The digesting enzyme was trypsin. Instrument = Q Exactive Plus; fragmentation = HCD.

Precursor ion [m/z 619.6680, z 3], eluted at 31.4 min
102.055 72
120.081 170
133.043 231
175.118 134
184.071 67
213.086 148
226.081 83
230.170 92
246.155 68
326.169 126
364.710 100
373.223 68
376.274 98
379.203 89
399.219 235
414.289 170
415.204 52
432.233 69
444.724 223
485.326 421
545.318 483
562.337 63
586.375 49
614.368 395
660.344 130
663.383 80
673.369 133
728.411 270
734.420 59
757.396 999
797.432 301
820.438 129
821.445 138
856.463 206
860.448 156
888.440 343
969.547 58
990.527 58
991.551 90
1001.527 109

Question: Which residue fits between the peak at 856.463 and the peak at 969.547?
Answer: The spacing of 113.084 matches leucine or isoleucine (L/I), whose residue mass is 113.084.

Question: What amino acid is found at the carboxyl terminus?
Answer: It is arginine (R).

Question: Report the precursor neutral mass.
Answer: 1855.982 Da, obtained as 3 × (m/z − 1.00728).

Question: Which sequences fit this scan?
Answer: {"[+229.1629]-ALAENC[+57.0215]LVPDLWAR": "99%"}

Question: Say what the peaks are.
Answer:
757.396 → y6
545.318 → y4
485.326 → b3
614.368 → b4
888.440 → b6
728.411 → b5
133.043 → C(cam) immonium
856.463 → y7
414.289 → b2
860.448 → a6
213.086 → int PD
175.118 → y1
660.344 → y5
326.169 → int PDL
1001.527 → b7
230.170 → tag ion
379.203 → y6²⁺
102.055 → E immonium
432.233 → y3
246.155 → y2
969.547 → y8
415.204 → y3-NH3
586.375 → a4

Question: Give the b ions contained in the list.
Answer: b2, b3, b4, b5, b6 and b7.